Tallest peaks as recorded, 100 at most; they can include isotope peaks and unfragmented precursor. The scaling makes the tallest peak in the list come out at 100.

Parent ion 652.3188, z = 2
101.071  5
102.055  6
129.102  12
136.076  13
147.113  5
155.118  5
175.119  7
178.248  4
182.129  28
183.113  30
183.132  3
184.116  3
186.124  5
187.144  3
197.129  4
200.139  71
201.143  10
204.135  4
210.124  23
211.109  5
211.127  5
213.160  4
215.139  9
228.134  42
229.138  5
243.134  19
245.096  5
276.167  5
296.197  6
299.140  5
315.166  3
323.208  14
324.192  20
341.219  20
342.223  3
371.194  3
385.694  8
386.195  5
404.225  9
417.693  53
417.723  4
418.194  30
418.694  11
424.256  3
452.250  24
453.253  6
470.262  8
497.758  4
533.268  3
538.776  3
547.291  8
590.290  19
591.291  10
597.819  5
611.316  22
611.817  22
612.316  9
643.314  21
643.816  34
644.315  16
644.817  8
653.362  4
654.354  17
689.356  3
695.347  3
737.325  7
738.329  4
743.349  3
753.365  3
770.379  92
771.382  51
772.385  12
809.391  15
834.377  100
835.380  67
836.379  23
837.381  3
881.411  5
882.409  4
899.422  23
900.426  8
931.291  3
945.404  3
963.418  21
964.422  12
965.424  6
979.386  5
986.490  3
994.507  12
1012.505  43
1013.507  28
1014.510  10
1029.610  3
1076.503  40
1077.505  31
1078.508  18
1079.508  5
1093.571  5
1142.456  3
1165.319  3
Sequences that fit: {"QVLEPM(ox)GEQTR": 0.99}
Modified residues: oxidation on M6 | Molecular formula: C53H90N16O20S | Calculated mass: 1302.6238 Da | Explained intensity: 75% | Bond coverage: 9 of 10 | Order not shown by the fragments: Q1-V2
Ions assigned: 101.07 a1 | 102.06 imm E | 175.12 y1 | 200.14 a2 | 201.14 a2 isotope | 210.12 b2-H2O | 211.11 b2-NH3 | 211.13 b2-H2O isotope | 213.16 VL internal | 215.14 LE-CO internal | 228.13 b2 | 229.14 b2 isotope | 243.13 LE internal | 245.10 PM(ox) internal | 276.17 y2 | 323.21 b3-H2O | 324.19 b3-NH3 | 341.22 b3 | 342.22 b3 isotope | 385.69 y7-CH4SO++ | 386.20 y7-CH4SO++ isotope | 404.23 y3 | 417.69 y7++ | 418.19 y7++ isotope | 418.69 y7++ 2nd isotope | 452.25 b4-H2O | 453.25 b4-H2O isotope | 470.26 b4 | 533.27 y4 | 590.29 y5 | 591.29 y5 isotope | 643.31 p-H2O++ | 737.33 y6 | 738.33 y6 isotope | 753.37 b7-H2O | 770.38 y7-CH4SO | 771.38 y7-CH4SO isotope | 772.39 y7-CH4SO 2nd isotope | 834.38 y7 | 835.38 y7 isotope | 836.38 y7 2nd isotope | 837.38 y7 3rd isotope | 899.42 y8-CH4SO | 900.43 y8-CH4SO isotope | 945.40 y8-H2O | 963.42 y8 | 964.42 y8 isotope | 965.42 y8 2nd isotope | 1012.51 y9-CH4SO | 1013.51 y9-CH4SO isotope | 1014.51 y9-CH4SO 2nd isotope | 1076.50 y9 | 1077.51 y9 isotope | 1078.51 y9 2nd isotope | 1079.51 y9 3rd isotope

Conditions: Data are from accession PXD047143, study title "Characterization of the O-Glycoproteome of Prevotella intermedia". The specimen is from Prevotella intermedia ATCC 25611 = DSM 20706. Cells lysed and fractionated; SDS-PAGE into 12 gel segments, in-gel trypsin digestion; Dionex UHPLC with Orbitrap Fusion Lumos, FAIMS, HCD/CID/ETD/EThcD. Recorded for this sample: strain: ATCC 25611. The protease here was trypsin. Instrument used: Orbitrap Fusion Lumos.